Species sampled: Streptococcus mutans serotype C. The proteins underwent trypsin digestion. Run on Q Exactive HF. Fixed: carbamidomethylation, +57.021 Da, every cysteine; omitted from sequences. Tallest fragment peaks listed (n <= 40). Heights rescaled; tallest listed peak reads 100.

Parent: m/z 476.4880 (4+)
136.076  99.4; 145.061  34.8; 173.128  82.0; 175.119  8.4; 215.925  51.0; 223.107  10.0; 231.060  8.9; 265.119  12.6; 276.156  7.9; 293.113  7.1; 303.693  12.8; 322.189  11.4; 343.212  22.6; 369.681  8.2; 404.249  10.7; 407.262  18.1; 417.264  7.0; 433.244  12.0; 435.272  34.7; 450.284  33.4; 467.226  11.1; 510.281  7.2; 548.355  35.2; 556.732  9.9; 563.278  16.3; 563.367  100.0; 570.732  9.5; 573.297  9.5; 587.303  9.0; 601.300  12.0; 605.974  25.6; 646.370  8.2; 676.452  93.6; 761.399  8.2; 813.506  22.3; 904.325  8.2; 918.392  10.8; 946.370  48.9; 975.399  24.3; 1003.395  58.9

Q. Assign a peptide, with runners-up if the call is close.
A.
* SGDDDERESVHLIFRK, probability 99%

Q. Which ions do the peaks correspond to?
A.
- 145.061: b2
- 407.262: y6²⁺
- 417.264: int. IFR
- 450.284: y3
- 510.281: y12³⁺
- 563.367: y4
- 605.974: y15³⁺
- 676.452: y5
- 813.506: y6
- 904.325: b8